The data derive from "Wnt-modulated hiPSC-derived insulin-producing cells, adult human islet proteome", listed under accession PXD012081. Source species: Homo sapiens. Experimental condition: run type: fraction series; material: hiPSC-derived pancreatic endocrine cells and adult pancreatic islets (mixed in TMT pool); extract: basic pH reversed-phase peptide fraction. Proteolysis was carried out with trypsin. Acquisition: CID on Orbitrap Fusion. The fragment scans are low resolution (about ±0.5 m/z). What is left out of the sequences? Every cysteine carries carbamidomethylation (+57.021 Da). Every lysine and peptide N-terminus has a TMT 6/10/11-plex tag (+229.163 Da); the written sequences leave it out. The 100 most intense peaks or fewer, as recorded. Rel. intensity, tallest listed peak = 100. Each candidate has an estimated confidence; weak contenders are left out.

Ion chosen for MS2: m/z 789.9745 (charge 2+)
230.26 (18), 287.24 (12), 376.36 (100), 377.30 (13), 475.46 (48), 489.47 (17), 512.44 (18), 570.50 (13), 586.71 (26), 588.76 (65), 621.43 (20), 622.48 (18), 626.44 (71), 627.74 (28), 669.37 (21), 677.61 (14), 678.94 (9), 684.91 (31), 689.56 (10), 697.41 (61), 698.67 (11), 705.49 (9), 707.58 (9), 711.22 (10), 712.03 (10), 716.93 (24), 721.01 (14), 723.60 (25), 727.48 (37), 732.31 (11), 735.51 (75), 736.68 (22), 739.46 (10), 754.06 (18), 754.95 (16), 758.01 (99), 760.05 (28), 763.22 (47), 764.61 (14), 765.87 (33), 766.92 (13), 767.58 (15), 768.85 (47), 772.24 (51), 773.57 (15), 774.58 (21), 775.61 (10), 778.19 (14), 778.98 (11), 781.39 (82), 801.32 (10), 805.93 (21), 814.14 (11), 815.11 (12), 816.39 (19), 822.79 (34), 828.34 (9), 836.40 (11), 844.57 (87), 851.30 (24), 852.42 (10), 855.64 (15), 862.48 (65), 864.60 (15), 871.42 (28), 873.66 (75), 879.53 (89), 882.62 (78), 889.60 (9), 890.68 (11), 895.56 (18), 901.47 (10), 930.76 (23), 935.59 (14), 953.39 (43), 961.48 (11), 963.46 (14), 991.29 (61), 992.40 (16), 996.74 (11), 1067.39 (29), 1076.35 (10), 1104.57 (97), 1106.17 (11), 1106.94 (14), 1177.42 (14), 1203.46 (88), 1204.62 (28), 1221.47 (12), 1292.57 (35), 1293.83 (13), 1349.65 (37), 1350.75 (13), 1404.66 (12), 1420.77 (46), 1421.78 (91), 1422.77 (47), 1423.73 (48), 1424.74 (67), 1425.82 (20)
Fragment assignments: 287.24 is b1, 376.36 is y1, 377.30 is y1 13C, 475.46 is y2, 512.44 is b3, 570.50 is y3-H2O, 626.44 is b4, 697.41 is b5, 735.51 is y4, 736.68 is y4 13C, 781.39 is precursor-H2O^2+, 844.57 is b6, 882.62 is y5, 953.39 is y6, 1104.57 is b8, 1292.57 is y9
Match: GPQNAFFLVK [very high]
Modified residues: only the fixed ones | Monoisotopic mass: 1577.9335 Da | Mass error: +0.6 ppm | Intensity explained: 29% | Backbone bonds with an ion: 7 of 9 | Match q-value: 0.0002 | Source protein: Transcriptional enhancer factor TEF-1 (TEAD1, P28347) | Organism: Homo sapiens | Observed mass: 1577.934 Da | Order taken from the database: P2-Q3, F7-L8